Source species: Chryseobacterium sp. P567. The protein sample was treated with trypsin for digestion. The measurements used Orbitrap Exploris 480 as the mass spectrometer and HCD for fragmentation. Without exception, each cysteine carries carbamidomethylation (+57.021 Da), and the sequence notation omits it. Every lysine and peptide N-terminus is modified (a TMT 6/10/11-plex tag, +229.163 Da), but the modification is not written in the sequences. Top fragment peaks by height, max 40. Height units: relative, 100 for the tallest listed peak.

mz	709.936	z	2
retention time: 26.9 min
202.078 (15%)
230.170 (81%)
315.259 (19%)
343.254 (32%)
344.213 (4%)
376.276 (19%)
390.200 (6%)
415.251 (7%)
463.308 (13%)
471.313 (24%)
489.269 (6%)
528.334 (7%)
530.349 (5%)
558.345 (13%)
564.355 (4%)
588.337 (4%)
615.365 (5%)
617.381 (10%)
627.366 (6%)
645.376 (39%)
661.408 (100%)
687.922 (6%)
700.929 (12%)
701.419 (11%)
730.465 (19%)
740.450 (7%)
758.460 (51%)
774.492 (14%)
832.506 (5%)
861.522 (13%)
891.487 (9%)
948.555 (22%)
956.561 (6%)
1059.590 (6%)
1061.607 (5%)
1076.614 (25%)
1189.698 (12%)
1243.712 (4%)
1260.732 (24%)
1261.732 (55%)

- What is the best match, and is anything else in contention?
  - LQSSLPTSK (0.99)

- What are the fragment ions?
  230.17 -> intact tag; 315.26 -> a1; 343.25 -> b1; 376.28 -> y1; 463.31 -> y2; 471.31 -> b2; 530.35 -> a3; 558.35 -> b3; 564.36 -> y3; 617.38 -> a4; 627.37 -> b4-H2O; 645.38 -> b4; 661.41 -> y4; 700.93 -> parent-H2O++; 701.42 -> parent-NH3++; 730.47 -> a5; 740.45 -> b5-H2O; 758.46 -> b5; 774.49 -> y5; 861.52 -> y6; 948.56 -> y7; 956.56 -> b7; 1059.59 -> y8-NH3; 1076.61 -> y8

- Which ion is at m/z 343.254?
  m/z 343.254 is identified as b1, representing the first residue (L), charge 1+.